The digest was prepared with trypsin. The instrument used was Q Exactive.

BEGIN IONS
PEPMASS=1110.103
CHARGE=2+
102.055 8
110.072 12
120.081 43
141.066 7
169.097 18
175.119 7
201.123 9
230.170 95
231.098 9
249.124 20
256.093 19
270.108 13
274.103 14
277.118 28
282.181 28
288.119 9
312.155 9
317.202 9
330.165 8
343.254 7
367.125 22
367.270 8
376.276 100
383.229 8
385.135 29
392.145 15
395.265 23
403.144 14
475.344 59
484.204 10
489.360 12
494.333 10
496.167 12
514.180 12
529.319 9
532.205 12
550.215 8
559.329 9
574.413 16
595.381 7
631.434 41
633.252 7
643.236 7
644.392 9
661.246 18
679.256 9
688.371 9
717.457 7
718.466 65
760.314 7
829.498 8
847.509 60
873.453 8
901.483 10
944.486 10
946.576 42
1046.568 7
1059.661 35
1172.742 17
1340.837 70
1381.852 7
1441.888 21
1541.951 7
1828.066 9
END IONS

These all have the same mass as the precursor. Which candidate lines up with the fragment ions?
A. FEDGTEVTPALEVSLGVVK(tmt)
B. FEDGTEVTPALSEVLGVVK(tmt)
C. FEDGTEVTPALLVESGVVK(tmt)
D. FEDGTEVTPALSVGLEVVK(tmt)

FEDGTEVTPALLVESGVVK(tmt), listed as C.

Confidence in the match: very strong
Marked peaks: 376.276 (y1+) | 230.170 (tag ion) | 1340.837 (y11+) | 718.466 (y5+) | 847.509 (y6+) | 475.344 (y2+) | 120.081 (immonium F) | 946.576 (y7+) | 631.434 (y4+) | 1059.661 (y8+) | 282.181 (int. PAL) | 277.118 (b2+) | 395.265 (int. PALL) | 1441.888 (y12+) | 249.124 (a2+) | 256.093 (int. DGT-H2O) | 169.097 (int. PA) | 661.246 (b6-H2O+) | 1172.742 (y9+) | 574.413 (y3+) | 392.145 (b3+) | 274.103 (int. DGT) | 403.144 (int. EDGT) | 270.108 (int. GTE-H2O) | 532.205 (b5-H2O+) | 494.333 (int. PALLV) | 312.155 (int. TEV-H2O) | 231.098 (int. TE) | 201.123 (int. VT) | 1828.066 (y16+) | 679.256 (b6+) | 288.119 (int. GTE) | 550.215 (b5+) | 102.055 (immonium E) | 383.229 (int. TPAL) | 829.498 (y6-H2O+) | 330.165 (int. TEV) | 760.314 (b7-H2O+)